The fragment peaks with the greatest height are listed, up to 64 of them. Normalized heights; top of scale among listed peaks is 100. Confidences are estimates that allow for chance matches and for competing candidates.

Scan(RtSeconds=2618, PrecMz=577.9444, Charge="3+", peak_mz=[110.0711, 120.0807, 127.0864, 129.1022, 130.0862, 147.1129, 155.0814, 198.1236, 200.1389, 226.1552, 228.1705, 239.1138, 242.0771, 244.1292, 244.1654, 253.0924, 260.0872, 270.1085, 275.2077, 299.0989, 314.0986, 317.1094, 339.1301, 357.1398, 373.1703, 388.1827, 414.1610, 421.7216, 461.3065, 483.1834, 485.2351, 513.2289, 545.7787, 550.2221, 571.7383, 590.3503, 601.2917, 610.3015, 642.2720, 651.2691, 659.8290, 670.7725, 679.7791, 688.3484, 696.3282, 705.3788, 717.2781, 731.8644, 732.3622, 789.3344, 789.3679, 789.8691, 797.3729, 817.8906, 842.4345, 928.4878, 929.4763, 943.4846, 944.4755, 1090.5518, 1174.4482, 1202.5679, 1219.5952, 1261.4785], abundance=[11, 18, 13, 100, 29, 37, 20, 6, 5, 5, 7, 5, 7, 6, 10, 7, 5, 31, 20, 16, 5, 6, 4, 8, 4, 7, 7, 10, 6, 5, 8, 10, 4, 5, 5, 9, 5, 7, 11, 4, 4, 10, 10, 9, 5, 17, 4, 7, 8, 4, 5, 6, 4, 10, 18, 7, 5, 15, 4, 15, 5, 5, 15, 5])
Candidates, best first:
* PGDSGVEFTHDESVKK [0.99]
PTMs: none
Formula: C74H114N20O28
Calculated monoisotopic mass: 1730.8111 Da
Intensity explained: 85%
Precursor neutral mass: 1730.811 Da
Residues whose order the peaks leave open: none
Peak labels: [(110.0711, "Imm-H"), (120.0807, "Imm-F"), (127.0864, "a2"), (129.1022, "y1-H2O"), (130.0862, "y1-NH3"), (147.1129, "y1"), (155.0814, "b2"), (228.1705, "int VK"), (239.1138, "int TH"), (242.0771, "int GDS-H2O"), (244.1292, "int SGV"), (253.0924, "int HD"), (260.0872, "int GDS"), (270.1085, "b3"), (275.2077, "y2"), (317.1094, "int GDSG"), (339.1301, "b4-H2O"), (357.1398, "b4"), (373.1703, "int SGVE"), (414.1610, "b5"), (421.7216, "y7^2"), (461.3065, "y4"), (483.1834, "int THDE"), (485.2351, "a6"), (513.2289, "b6"), (545.7787, "y9^2"), (571.7383, "b11^2"), (590.3503, "y5"), (601.2917, "y10-H2O^2"), (610.3015, "y10^2"), (642.2720, "b7"), (659.8290, "y11^2"), (670.7725, "b13-H2O^2"), (679.7791, "b13^2"), (688.3484, "y12^2"), (705.3788, "y6"), (731.8644, "y13^2"), (732.3622, "y13^2 iso1"), (789.3344, "b8"), (789.3679, "y14^2"), (789.8691, "y14^2 iso1"), (817.8906, "y15^2"), (842.4345, "y7"), (943.4846, "y8"), (1090.5518, "y9"), (1202.5679, "y10-NH3"), (1219.5952, "y10")]

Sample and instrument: The sample material stems from Homo sapiens. The sample: clinical group: histologically normal; time: adult; material: retina; extract: basic reversed-phase peptide fractionation; method: basic reversed-phase fractionation, LTQ Orbitrap Elite; fraction: 18. Fragmentation was done with HCD.